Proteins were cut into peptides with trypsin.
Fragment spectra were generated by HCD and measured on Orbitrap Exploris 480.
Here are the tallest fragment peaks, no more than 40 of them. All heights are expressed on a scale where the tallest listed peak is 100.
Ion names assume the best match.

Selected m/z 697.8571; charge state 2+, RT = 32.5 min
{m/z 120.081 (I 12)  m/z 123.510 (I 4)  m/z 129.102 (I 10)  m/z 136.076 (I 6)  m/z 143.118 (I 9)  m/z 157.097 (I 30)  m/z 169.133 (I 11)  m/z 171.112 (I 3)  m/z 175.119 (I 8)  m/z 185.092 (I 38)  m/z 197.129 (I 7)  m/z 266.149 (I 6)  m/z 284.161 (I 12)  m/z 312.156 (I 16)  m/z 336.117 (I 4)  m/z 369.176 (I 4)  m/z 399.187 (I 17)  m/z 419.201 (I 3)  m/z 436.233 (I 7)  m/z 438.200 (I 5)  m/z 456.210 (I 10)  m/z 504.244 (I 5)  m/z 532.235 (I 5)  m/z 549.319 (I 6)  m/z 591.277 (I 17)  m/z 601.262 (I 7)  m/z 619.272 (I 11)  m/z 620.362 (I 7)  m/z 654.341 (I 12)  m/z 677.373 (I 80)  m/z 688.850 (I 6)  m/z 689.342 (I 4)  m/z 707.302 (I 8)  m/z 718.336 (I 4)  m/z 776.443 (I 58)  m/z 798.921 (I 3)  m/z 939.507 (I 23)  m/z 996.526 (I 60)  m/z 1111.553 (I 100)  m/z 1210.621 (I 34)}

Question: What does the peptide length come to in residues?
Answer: 13 residues in total.

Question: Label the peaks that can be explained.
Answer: {"120.081": "imm(F)", "136.076": "imm(Y)", "157.097": "a2", "169.133": "PV-28 internal", "175.119": "y1", "185.092": "b2", "197.129": "PV internal", "266.149": "b3-18", "284.161": "b3", "312.156": "PVD internal", "336.117": "DGY internal", "369.176": "PVDG internal", "399.187": "b4", "419.201": "y3-17", "436.233": "y3", "438.200": "b5-18", "456.210": "b5", "549.319": "y4", "591.277": "a6", "601.262": "b6-18", "619.272": "b6", "654.341": "y12^2", "677.373": "y6", "688.850": "prec-18^2", "689.342": "prec-17^2", "718.336": "b7", "776.443": "y7", "939.507": "y8", "996.526": "y9", "1111.553": "y10", "1210.621": "y11"}

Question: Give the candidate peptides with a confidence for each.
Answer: SPVDGYVGAINFR
Est. probability: 0.99
Runners-up: none

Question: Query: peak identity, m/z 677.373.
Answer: At m/z 677.373: y6, corresponding to the last 6 residues (GAINFR), charge 1+.

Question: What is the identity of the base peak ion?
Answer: The ion observed at m/z 1111.553 is y10. It represents the last 10 residues (DGYVGAINFR), charge 1+.

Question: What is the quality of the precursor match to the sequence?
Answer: The computed m/z is 697.8568; the error is therefore +0.5 ppm.